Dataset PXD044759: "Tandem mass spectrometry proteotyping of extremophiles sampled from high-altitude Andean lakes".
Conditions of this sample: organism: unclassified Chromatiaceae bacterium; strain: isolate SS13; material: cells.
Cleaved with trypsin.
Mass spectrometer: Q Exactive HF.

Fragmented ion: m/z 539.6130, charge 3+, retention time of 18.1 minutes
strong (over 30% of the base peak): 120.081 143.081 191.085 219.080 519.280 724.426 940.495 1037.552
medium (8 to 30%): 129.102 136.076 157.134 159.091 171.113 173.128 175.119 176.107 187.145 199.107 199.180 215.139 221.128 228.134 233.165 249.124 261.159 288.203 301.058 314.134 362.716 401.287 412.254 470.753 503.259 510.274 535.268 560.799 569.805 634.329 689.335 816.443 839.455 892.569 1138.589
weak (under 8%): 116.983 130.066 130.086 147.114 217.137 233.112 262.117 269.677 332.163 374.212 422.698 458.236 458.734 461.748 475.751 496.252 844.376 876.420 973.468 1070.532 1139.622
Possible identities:
#1 SMIFTPTDWHILR (very high)
Modified residues: none; Molecular formula: C75H113N19O19S; Theoretical neutral mass: 1615.8181 Da; Precursor mass error: -0.6 ppm; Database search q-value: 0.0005; Residues the ladder does not order: S1-M2
Annotated peaks: 120.081 (immonium F), 159.091 (immonium W), 171.113 (internal TP-CO), 175.119 (y1), 191.085 (a2), 199.107 (internal TP), 219.080 (b2), 221.128 (internal FT-CO), 233.165 (internal IF-CO), 249.124 (internal FT), 261.159 (internal IF), 269.677 (y4++), 288.203 (y2), 314.134 (internal PTD), 332.163 (b3), 362.716 (y5++), 401.287 (y3), 461.748 (y7-H2O++), 470.753 (y7++), 510.274 (y8-H2O++), 519.280 (y8++), 560.799 (y9-H2O++), 569.805 (y9++), 634.329 (y10-H2O++), 724.426 (y5), 839.455 (y6), 940.495 (y7), 1037.552 (y8)